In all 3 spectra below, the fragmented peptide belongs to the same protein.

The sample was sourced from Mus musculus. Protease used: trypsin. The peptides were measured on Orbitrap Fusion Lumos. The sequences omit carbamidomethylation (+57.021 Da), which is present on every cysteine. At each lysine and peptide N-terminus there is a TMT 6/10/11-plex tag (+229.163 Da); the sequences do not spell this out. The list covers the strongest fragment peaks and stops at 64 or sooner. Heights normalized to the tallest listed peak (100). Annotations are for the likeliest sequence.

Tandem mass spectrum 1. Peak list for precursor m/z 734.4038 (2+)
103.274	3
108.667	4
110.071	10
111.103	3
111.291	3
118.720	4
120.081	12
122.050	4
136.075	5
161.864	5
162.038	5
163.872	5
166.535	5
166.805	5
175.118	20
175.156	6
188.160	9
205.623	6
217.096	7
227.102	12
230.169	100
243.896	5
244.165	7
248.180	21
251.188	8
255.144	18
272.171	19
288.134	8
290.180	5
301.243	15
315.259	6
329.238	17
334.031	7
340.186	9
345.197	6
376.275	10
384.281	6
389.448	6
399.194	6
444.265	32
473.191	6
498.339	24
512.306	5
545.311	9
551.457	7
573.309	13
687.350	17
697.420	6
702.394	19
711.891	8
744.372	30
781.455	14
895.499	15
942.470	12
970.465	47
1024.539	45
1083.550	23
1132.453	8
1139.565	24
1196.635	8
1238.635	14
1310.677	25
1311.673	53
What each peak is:
y1 +R	175.118
y2 +P	272.171
y4 +LL	498.339
y7 +GPE	781.455
y8 +N	895.499
y9 +E	1024.539
y10 +D	1139.565
b1 +V	329.238
b2 +D	444.265
b3 +E	573.309
b4 +N	687.350
b5 +G	744.372
b7 +PE	970.465
b8 +L	1083.550
b9 +L	1196.635
y2-17	255.144
a1	301.243
a3	545.311
a7	942.470
PE internal	227.102
PEL internal	340.186
intact tag	230.169
Call: VDENGPELLPR
Estimated probability: 99%
Could also be: n/a

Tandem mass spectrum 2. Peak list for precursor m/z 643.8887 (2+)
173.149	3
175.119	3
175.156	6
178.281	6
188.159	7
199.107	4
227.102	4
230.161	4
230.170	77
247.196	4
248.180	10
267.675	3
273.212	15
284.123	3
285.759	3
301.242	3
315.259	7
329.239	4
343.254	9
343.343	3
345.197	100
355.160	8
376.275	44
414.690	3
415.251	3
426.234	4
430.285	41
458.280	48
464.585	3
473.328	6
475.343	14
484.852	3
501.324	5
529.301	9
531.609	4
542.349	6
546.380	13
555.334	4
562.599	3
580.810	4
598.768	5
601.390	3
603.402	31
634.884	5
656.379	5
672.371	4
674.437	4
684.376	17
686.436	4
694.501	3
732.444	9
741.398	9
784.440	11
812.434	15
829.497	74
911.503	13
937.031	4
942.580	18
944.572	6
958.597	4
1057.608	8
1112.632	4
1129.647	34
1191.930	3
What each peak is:
y1 +K	376.275
y2 +V	475.343
y3 +A	546.380
y4 +G	603.402
y5 +E	732.444
y6 +P	829.497
y6(2+)	415.251
y7 +L	942.580
b1 +D	345.197
b2 +L	458.280
b3 +P	555.334
b4 +E	684.376
b5 +G	741.398
b6 +A	812.434
b7 +V	911.503
a2	430.285
a4	656.379
a6	784.440
p-18(2+)	634.884
PE-28 internal	199.107
PE internal	227.102
PEG internal	284.123
PEGA internal	355.160
intact tag	230.170
Call: DLPEGAVK
Estimated probability: 99%
Could also be: n/a

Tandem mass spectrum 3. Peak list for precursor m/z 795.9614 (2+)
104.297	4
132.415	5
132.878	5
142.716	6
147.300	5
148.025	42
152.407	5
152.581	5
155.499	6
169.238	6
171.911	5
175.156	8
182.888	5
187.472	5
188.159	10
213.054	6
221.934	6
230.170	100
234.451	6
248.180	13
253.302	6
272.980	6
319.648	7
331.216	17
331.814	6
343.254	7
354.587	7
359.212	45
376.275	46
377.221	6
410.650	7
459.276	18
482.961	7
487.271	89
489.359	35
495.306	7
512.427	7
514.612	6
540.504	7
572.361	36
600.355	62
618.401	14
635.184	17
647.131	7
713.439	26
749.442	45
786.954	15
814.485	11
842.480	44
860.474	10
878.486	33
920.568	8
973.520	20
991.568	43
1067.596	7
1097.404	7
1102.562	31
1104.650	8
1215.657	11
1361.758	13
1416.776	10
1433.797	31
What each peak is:
y1 +K	376.275
y2 +L	489.359
y3 +E	618.401
y4 +M	749.442
y5 +E	878.486
y6 +I	991.568
y7 +I	1104.650
b1 +E	359.212
b2 +Q	487.271
b3 +I	600.355
b4 +I	713.439
b5 +E	842.480
b6 +M	973.520
b7 +E	1102.562
b8 +L	1215.657
y5-18	860.474
a1	331.216
a2	459.276
a3	572.361
a5	814.485
p-18(2+)	786.954
intact tag	230.170
Call: EQIIEMELK
Estimated probability: 99%
Could also be: n/a

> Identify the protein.
Stalled ribosome sensor GCN1 (Gcn1, E9PVA8).